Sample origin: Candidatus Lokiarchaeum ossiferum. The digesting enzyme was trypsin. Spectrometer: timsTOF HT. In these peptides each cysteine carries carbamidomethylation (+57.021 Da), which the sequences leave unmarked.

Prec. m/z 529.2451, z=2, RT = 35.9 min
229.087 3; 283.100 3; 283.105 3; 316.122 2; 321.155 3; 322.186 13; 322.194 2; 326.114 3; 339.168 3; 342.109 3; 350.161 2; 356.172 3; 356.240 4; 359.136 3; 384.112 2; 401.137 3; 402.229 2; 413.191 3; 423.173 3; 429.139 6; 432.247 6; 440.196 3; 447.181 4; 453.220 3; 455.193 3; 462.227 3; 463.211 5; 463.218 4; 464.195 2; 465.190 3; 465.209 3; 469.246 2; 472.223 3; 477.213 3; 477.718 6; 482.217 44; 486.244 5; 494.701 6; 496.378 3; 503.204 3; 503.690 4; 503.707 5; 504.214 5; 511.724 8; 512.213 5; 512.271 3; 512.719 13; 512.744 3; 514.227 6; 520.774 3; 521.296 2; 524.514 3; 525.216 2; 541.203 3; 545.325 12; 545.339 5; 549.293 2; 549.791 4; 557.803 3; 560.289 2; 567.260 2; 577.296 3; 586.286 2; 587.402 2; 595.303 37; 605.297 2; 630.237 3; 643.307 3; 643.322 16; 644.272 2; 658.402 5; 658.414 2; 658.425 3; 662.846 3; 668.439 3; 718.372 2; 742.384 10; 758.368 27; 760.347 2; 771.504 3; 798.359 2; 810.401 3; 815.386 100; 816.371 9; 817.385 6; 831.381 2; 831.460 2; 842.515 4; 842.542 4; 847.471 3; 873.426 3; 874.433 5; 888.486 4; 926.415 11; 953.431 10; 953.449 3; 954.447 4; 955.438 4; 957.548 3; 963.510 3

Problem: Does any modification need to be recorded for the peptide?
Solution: None to report.

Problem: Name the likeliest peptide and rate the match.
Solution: NQGYLCFR
Confidence in the match: confident

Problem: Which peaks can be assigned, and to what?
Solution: y2 (322.186) | y3 (482.217) | y4 (595.303) | y5 (758.368) | y6 (815.386) | y7++ (472.223) | y3-NH3 (465.190) | y6-NH3 (798.359) | y7-NH3 (926.415) | b3-NH3 (283.105)

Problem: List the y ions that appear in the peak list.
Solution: y2, y3, y4, y5, y6 and y7.

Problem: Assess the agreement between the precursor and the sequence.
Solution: Against the calculated m/z of 529.2478, the error is -5.2 ppm.

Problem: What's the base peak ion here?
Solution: At m/z 815.386: y6, corresponding to the last 6 residues (GYLCFR), charge 1+.

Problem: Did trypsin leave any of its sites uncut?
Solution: None present.